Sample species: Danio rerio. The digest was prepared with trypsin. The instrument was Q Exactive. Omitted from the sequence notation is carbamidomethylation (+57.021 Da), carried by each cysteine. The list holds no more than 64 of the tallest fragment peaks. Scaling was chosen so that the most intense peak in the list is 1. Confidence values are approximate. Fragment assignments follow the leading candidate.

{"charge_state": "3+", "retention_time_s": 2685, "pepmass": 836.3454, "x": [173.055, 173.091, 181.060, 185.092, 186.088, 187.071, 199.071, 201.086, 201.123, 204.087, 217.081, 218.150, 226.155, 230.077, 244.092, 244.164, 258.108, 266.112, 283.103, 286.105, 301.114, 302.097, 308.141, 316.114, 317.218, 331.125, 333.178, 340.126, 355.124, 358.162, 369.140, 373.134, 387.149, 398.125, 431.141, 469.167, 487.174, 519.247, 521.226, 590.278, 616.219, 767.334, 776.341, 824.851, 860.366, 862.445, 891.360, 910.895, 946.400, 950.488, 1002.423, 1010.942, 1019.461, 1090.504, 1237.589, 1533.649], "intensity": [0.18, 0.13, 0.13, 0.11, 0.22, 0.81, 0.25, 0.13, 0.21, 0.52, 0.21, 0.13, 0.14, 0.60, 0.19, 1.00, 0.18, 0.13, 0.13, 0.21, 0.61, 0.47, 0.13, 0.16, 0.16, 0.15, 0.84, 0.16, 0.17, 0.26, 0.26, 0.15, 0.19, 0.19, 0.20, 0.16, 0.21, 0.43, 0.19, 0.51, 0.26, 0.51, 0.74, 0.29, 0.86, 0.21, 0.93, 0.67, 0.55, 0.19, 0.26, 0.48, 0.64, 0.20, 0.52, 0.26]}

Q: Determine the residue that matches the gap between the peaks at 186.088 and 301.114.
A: The gap comes to 115.026. The residue that fits is aspartate (D), residue mass 115.027.

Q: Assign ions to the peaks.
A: y3 (333.178), y5 (519.247), y6 (590.278), y8 (776.341), y9 (891.360), y10 (1019.461), y11 (1090.504), y15 (1533.649), y15^2+ (767.334), y16^2+ (824.851), y17^2+ (860.366), y18^2+ (910.895), y19^2+ (946.400), y20^2+ (1010.942), b3 (186.088), b4 (301.114), b6 (487.174), b7 (616.219), y10-NH3 (1002.423), b4-H2O (283.103), b5-H2O (340.126), b6-H2O (469.167), int GD (173.055), int AT (173.091), int GE (187.071), int EA (201.086), int GGD (230.077), int ADG (244.092), int EQ (258.108), int DGE (302.097), int GEE (316.114), int EEQ-H2O (369.140), int ADGE (373.134), int EEQ (387.149), int DGEE (431.141)

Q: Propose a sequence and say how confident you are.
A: AGGDGEEATADGEEQAKDGEAGEGEK, probability 0.99

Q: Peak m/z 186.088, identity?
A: The signal at m/z 186.088 is annotated b3: the first 3 residues (AGG), charge 1+.